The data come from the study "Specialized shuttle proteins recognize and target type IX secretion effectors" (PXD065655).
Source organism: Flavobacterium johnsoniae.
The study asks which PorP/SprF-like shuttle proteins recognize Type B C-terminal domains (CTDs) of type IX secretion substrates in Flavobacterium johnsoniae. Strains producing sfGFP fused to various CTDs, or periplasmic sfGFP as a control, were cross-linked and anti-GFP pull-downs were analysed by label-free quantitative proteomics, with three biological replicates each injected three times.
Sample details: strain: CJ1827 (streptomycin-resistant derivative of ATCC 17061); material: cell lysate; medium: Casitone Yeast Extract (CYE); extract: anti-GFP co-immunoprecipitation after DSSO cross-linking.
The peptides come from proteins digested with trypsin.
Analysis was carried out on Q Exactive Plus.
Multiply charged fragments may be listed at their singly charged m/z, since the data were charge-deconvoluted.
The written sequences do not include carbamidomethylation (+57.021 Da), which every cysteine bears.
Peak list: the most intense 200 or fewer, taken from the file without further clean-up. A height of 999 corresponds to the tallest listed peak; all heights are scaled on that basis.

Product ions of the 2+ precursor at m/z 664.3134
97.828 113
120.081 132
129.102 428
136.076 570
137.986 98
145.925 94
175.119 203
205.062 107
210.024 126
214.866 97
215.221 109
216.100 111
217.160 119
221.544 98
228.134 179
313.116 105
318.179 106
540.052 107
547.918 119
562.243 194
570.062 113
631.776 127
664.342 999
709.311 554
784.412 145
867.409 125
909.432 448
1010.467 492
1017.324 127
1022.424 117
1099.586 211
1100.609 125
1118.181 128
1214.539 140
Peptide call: IGM[Oxidation]TSIFDENGK - high, 90%
Mods: oxidation on M3
Calculated mass: 1326.6126 Da
Precursor mass error: -0.2 ppm
Backbone bonds with an ion: 5 of 11
From protein: Large ribosomal subunit protein uL3 (rplC, A5FMY1)
Protein positions: 9-20
Order not fixed by the main ion series: G2-T4, S5-I6, D8-E9, N10-K12
Peaks accounted for: y3 at 318.179; y5 at 562.243; y6 at 709.311; y8 at 909.432; y11 at 1214.539; b9 at 1010.467; y1-H2O at 129.102; immonium F at 120.081